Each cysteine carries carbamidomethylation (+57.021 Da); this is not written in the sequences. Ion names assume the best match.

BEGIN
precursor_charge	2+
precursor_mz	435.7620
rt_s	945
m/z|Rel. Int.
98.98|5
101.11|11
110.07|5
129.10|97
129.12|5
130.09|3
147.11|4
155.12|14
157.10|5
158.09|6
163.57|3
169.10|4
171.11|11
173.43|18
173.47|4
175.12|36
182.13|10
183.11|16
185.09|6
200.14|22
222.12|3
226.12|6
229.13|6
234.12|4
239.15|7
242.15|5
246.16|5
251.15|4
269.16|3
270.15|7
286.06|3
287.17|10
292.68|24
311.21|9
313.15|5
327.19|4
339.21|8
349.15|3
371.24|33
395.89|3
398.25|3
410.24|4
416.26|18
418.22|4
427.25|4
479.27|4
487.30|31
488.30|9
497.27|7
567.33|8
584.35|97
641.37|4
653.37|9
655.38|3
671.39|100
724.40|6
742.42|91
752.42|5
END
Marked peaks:
mz,ion
175.12,y1 +R
246.16,y2 +A
416.26,y4 +GI
487.30,y5 +A
584.35,y6 +P
292.68,y6^2
671.39,y7 +S
742.42,y8 +A
200.14,b2 +KA
287.17,b3 +S
158.09,y1-17
229.13,y2-17
567.33,y6-17
653.37,y7-18
724.40,y8-18
182.13,b2-18
183.11,b2-17
269.16,b3-18
270.15,b3-17
101.11,a1
427.25,prec-17^2
157.10,int. SP-28
169.10,int. PA
171.11,int. GI
185.09,int. SP
226.12,int. PAG
242.15,int. AGI
313.15,int. SPAG
339.21,int. PAGI
410.24,int. PAGIA
Plausible peptides: {"KASPAGIAR": "99%"}
Mods: none; Elemental formula: C37H67N13O11; Precursor error: +1.3 ppm; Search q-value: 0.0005; Organism: Fusobacterium nucleatum; Order not fixed by the main ion series: G6-I7

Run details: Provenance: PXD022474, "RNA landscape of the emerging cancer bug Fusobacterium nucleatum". The sample was obtained from Fusobacterium nucleatum subsp. nucleatum ATCC 23726. Sample conditions: strain: ATCC 23726. The peptides result from digestion with trypsin. Instrument used: Orbitrap Fusion. Fragmentation used: HCD.